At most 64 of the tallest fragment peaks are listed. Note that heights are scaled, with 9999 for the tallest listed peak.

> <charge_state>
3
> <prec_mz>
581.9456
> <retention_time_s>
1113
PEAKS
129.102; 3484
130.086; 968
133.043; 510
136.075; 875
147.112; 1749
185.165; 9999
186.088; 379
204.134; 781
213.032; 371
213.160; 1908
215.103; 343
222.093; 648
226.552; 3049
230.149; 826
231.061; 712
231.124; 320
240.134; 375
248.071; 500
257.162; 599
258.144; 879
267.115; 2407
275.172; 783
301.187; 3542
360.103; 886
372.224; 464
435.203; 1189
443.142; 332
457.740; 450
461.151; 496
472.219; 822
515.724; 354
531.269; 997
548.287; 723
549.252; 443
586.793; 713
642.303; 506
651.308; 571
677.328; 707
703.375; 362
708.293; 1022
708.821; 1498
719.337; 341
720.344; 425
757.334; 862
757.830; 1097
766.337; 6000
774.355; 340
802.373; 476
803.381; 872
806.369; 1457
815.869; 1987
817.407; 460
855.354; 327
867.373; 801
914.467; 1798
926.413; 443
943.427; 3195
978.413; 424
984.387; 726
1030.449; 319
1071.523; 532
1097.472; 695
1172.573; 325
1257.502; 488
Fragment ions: [(147.11, "y1+ +K"), (275.17, "y2+ +Q"), (435.20, "y3+ +C[Carbamidomethyl]"), (548.29, "y4+ +L"), (677.33, "y5+ +E"), (806.37, "y6+ +E"), (943.43, "y7+ +H"), (472.22, "y7++"), (1071.52, "y8+ +K"), (1172.57, "y9+ +T"), (586.79, "y9++"), (651.31, "y10++ +E"), (708.82, "y11++ +D"), (766.34, "y12++ +D"), (815.87, "y13++ +V"), (213.16, "b2+ +LV"), (129.10, "y1-H2O+"), (130.09, "y1-NH3+"), (257.16, "y2-H2O+"), (258.14, "y2-NH3+"), (926.41, "y7-NH3+"), (642.30, "y10-H2O++"), (757.33, "y12-H2O++"), (757.83, "y12-NH3++"), (185.17, "a2+"), (215.10, "internal VD"), (230.15, "internal TK"), (231.06, "internal DD"), (360.10, "internal DDE"), (461.15, "internal DDET"), (133.04, "imm. C(cam)")]
Hits:
#1 LVDDETKHEELC[Carbamidomethyl]QK (99%)
Modifications: carbamidomethylation on C12
Chemical formula: C72H118N20O28S
Intensity explained: 64%
Bond coverage: 13 of 13
From protein: Iron-only hydrogenase system regulator (CBS1_09575, A0ABX5QU34)
Species: Fervidobacterium changbaicum
Observed mass: 1742.815 Da
Cleavage: one end was not made by the enzyme

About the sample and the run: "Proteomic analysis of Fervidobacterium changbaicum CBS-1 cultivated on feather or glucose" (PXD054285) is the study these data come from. Organism of origin: Fervidobacterium changbaicum. The sample: strain: CBS-1; genome: CP026721. Protease for the digest: trypsin. Acquisition was done on Orbitrap Exploris 480.